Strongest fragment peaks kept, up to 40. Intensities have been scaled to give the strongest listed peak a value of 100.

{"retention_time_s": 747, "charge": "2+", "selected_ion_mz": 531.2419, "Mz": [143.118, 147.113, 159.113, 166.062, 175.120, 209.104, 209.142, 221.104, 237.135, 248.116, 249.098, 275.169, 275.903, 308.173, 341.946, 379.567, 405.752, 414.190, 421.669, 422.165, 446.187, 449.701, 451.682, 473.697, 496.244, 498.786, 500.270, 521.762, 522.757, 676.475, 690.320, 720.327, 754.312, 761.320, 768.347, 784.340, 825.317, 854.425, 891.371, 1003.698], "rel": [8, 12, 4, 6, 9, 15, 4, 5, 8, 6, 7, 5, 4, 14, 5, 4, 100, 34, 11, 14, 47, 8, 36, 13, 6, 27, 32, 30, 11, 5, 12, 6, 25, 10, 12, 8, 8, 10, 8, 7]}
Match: AVHAMEEM(+15.99)K (tentative); or AVHAM(+15.99)EEMK (tentative)
The peaks do not settle the modification site.
Measured neutral mass: 1060.469 Da
Ions assigned (top candidate): y(7)^2 at 446.187 | y(7)-CH4SO^2 at 414.190 | y(6) at 754.312 | b(3) at 308.173 | y(1) at 147.113 | y(7) at 891.371 | a(2) at 143.118

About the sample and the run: This sample is of Arabidopsis thaliana origin. The enzyme used for digestion was trypsin. The spectra were recorded on Q Exactive.